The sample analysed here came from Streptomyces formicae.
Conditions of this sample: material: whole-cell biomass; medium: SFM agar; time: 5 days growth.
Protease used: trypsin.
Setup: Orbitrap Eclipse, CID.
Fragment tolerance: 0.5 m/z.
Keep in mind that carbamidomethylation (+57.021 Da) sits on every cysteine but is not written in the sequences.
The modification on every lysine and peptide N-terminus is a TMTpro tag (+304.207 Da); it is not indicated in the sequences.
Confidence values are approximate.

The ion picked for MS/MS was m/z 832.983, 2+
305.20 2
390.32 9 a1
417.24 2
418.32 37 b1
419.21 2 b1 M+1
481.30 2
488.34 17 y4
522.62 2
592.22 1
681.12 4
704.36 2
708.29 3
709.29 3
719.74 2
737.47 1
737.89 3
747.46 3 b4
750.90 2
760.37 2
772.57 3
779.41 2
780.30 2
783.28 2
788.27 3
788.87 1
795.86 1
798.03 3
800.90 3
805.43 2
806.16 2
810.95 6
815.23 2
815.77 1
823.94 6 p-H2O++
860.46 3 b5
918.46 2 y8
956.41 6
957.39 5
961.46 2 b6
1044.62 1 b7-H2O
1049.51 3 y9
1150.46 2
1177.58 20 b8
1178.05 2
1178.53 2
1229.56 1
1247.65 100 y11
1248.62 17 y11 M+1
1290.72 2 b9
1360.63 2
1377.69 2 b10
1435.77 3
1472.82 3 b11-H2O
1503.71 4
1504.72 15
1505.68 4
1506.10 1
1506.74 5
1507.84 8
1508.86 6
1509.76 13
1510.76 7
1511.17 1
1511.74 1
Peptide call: LPTMLTTDLSLR, probability 99%
Mods: only the fixed ones
Elemental formula: C67[13C]7H130N16[15N]2O22S
Intensity explained: 60%
Bonds covered: 8 of 11
Species: Streptomyces formicae